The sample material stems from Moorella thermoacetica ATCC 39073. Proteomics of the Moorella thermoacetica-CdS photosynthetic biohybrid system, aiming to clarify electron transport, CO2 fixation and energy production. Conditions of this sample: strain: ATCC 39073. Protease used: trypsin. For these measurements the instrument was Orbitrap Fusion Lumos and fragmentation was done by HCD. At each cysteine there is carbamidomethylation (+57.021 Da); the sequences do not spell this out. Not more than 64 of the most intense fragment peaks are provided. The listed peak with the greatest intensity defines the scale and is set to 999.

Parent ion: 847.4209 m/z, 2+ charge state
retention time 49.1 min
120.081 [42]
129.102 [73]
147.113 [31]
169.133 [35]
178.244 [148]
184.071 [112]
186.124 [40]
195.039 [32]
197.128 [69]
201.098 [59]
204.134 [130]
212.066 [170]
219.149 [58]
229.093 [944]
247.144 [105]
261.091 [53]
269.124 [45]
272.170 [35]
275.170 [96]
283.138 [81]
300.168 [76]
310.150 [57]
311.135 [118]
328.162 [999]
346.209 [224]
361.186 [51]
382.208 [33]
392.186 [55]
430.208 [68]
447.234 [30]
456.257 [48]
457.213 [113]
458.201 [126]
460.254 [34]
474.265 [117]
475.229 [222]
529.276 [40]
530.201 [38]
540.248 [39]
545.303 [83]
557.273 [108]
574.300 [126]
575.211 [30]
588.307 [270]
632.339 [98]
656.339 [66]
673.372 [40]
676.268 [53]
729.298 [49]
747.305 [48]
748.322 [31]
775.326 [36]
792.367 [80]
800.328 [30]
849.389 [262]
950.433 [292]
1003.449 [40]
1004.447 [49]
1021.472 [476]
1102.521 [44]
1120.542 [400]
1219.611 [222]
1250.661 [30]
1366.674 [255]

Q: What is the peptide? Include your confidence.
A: NNVFVVATGCSAQAAGK [almost certain]

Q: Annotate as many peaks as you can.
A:
* 120.081 = immonium F
* 129.102 = y1-H2O
* 147.113 = y1
* 186.124 = y2-H2O
* 201.098 = a2
* 204.134 = y2
* 212.066 = b2-NH3
* 219.149 = VF-CO internal
* 229.093 = b2
* 247.144 = VF internal
* 275.170 = y3
* 300.168 = a3
* 310.150 = b3-H2O
* 311.135 = b3-NH3
* 328.162 = b3
* 346.209 = y4
* 361.186 = NVF internal
* 447.234 = a4
* 458.201 = b4-NH3
* 460.254 = NVFV internal
* 474.265 = y5
* 475.229 = b4
* 545.303 = y6
* 557.273 = b5-NH3
* 574.300 = b5
* 632.339 = y7
* 656.339 = b6-NH3
* 673.372 = b6
* 792.367 = y8
* 849.389 = y9
* 950.433 = y10
* 1004.447 = y11-NH3
* 1021.472 = y11
* 1102.521 = y12-H2O
* 1120.542 = y12
* 1219.611 = y13
* 1366.674 = y14

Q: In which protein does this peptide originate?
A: Carbon monoxide dehydrogenase/acetyl-CoA synthase subunit beta (P27989), residues 491 to 507; number of other genes with the same peptide: 1.

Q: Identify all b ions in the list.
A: b2, b3, b4, b5 and b6.

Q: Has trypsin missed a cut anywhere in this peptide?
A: No missed sites.

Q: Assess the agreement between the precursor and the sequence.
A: The calculated m/z equals 847.4200; accordingly, the error equals +1.1 ppm.